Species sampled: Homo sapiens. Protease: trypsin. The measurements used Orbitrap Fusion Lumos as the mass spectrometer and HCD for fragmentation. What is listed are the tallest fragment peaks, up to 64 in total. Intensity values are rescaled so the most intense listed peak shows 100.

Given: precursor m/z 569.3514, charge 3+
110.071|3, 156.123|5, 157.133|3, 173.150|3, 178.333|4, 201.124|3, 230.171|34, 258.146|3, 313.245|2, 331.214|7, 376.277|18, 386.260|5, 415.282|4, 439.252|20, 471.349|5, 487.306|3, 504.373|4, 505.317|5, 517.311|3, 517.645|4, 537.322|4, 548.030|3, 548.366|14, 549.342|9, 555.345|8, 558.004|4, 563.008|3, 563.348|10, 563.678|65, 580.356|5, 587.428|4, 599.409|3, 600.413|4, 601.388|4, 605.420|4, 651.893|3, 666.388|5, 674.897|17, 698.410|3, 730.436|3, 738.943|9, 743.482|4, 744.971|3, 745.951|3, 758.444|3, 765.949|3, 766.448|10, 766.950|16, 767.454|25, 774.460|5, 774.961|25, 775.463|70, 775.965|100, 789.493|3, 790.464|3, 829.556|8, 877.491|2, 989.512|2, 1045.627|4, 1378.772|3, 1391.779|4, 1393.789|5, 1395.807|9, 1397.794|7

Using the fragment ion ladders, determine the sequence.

Charge 3+ and m/z 569.3514 put the neutral mass of the precursor at 1705.032 Da.

y ions read from the C-terminal end; the starting point is water plus a proton (19.018):
y1 376.277: +357.259 = K(+229.16)
y2 505.317: +129.040 = E
y4 790.464: +285.147 = a mass that would fit E + R, or V + W
y5 877.491: +87.027 = S
From the final y ion to the whole peptide (MH+): 828.55 = unidentified residues

b series, read from the N-terminus, starting from a proton (1.007):
b1 587.428: +586.421 = K(+229.16) with the terminal +229.16
b3 829.556: +242.128 = a mass that would fit E + L/I
b5 1045.627: +216.071 = a mass that would fit D + T, or E + S
Between the last b ion and the whole peptide (MH+ - H2O): 642.40 = unidentified residues

b 1045.627 plus y 790.464 differs from the neutral mass plus two protons by 129.04 = E
b 1045.627 plus y 505.317 differs from the neutral mass plus two protons by 156.10 = R

What the steps support is [TMT6plex]-K[TMT6plex](242.128 Da)SEREK[TMT6plex]; they leave the rest open.

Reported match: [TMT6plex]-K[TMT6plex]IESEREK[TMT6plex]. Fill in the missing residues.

242.128 = IE (calculated 242.127)
The whole peptide comes to 1705.034 Da, against 1705.032 measured.

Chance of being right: 99%
Peak labels: intact tag at 230.171, y3++ at 331.214, y1 at 376.277, b3++ at 415.282, y5++ at 439.252, y2-H2O at 487.306, y2 at 505.317, precursor-H2O+++ at 563.348, precursor-NH3+++ at 563.678, b1 at 587.428, y4 at 790.464, b3 at 829.556, y5 at 877.491, y6-NH3 at 989.512, b5 at 1045.627